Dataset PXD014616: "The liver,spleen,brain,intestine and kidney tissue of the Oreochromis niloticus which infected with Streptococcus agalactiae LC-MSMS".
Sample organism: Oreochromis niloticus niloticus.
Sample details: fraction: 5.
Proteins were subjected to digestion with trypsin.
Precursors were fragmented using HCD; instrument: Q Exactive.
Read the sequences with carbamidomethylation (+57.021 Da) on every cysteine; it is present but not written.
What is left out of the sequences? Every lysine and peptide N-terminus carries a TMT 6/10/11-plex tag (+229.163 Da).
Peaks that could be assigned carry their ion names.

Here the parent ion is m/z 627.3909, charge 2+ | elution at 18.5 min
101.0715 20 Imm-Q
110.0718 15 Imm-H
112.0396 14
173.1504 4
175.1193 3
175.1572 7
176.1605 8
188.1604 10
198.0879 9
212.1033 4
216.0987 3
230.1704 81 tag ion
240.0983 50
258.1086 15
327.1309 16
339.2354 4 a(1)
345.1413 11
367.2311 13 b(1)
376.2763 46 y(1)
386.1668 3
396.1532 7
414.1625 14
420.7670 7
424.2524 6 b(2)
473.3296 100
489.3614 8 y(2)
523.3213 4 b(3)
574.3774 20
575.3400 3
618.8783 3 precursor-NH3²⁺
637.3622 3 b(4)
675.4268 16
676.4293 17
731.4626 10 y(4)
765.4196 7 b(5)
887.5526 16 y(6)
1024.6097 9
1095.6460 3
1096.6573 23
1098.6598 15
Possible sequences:
- HGVNQIK, 99%
Elemental formula: C50[13C]8H98N14[15N]2O14
Theoretical neutral mass: 1252.7658 Da
Explained intensity: 38%
Backbone bonds with an ion: 6 of 6
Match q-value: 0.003
Source protein: Ribosomal protein L15 (RPL15, I3JVR4)
Taxon: Oreochromis niloticus
Residues whose order the peaks leave open: none